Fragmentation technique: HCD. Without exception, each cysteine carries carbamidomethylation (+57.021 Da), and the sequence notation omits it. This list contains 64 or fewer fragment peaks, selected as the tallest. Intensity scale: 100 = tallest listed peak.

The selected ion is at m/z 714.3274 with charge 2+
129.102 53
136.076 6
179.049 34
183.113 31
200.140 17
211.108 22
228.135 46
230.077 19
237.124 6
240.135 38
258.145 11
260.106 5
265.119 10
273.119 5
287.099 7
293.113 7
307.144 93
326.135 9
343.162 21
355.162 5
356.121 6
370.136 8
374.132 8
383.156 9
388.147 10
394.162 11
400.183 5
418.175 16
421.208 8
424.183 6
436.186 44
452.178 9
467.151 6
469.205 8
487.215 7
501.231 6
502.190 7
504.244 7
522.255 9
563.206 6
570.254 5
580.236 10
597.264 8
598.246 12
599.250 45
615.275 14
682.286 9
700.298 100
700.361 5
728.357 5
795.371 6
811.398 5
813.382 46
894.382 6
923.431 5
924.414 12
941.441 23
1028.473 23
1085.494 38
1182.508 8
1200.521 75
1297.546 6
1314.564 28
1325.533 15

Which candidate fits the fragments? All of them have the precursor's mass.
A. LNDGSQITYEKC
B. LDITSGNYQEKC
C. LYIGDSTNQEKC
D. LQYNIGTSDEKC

Option A. The b and y ion matches total 17 for A, 4 for B, 4 for C and 4 for D.

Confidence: 99%
Peaks accounted for: {"y5": 700.30, "y2": 307.14, "y10": 1200.52, "b2": 228.14, "y6": 813.38, "y4": 599.25, "y3": 436.19, "y9": 1085.49, "int. EK-H2O": 240.14, "y1": 179.05, "y11": 1314.56, "y8": 1028.47, "y7": 941.44, "b2-NH3": 211.11, "b3": 343.16, "int. ND": 230.08, "a2": 200.14, "y3-H2O": 418.18, "b6": 615.28, "b6-NH3": 598.25, "y7-NH3": 924.41, "int. EK": 258.15, "int. TYE": 394.16, "int. DGSQ": 388.15, "int. TY": 265.12, "b4-NH3": 383.16, "y5-H2O": 682.29, "b3-NH3": 326.14, "int. TYEK": 522.26, "y10-H2O": 1182.51, "b6-H2O": 597.26, "int. NDGS": 374.13, "b5-H2O": 469.21, "int. YEK": 421.21, "int. NDG": 287.10, "b5": 487.22, "int. YE": 293.11, "int. TY-CO": 237.12, "imm. Y": 136.08, "y6-H2O": 795.37, "y11-NH3": 1297.55, "b8-H2O": 811.40, "a7": 700.36, "y7-H2O": 923.43, "b7": 728.36, "b4": 400.18, "int. GSQ": 273.12}